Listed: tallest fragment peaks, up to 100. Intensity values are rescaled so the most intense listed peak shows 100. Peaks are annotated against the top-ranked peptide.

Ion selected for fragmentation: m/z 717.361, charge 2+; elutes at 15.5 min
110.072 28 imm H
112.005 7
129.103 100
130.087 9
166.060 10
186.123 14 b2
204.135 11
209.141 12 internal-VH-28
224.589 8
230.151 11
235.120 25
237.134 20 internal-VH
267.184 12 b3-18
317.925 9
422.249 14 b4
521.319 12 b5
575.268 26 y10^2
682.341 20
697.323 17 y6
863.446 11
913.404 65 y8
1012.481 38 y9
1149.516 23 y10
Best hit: GKVHVTDYSNASR (0.90)
Modifications: none
Chemical formula: C60H96N20O21
Matched intensity: 56%
Cleavages seen: 5 of 12
Protein match: Glycerol kinase (glpK, B0MEE8)
Protein's organism: Anaerostipes caccae
Observed mass: 1432.707 Da

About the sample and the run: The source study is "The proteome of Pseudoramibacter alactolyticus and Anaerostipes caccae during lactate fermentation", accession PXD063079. The study's record names Anaerostipes caccae and Pseudoramibacter alactolyticus. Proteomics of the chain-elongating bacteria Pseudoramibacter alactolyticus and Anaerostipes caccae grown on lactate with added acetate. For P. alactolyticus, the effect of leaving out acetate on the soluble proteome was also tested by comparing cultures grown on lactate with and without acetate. The sample: material: cells; time: mid-exponential phase. The proteins underwent trypsin digestion. The fragmentation method was HCD, and the measurements were made on Q Exactive.